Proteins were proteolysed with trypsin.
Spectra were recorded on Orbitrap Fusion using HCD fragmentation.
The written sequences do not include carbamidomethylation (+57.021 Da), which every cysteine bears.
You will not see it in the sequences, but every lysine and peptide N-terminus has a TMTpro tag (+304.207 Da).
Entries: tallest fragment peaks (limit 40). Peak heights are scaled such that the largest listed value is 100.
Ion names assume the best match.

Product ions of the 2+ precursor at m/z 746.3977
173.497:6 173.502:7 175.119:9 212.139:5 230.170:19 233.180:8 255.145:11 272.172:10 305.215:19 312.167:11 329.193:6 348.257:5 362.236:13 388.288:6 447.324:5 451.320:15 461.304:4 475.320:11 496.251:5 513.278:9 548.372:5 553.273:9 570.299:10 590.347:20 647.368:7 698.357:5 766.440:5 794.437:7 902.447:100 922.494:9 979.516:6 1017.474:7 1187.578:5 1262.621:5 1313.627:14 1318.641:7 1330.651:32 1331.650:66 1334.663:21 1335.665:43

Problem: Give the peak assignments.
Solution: y1 = 175.12 | y2-NH3 = 255.15 | y2 = 272.17 | cleaved tag = 305.22 | y3-NH3 = 312.17 | y3 = 329.19 | b1 = 362.24 | a2 = 447.32 | b2 = 475.32 | y5-NH3 = 496.25 | y5 = 513.28 | y6-NH3 = 553.27 | y6 = 570.30 | b3 = 590.35 | b4 = 647.37 | y7 = 698.36 | a5 = 766.44 | b5 = 794.44 | y9 = 902.45 | b6 = 922.49 | b7 = 979.52 | y10 = 1017.47

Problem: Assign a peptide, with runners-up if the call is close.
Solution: GLDGFQGPSGPR, secure

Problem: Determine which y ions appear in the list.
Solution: y1, y2, y3, y5, y6, y7, y9 and y10.

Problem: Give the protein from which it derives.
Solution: Collagen type IV alpha 2 chain (Col4a2, F1M6Q3), residues 321 to 332.

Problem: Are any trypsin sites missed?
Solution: None were missed.

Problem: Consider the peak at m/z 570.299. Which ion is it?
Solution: m/z 570.299 is y6: the last 6 residues (GPSGPR), charge 1+.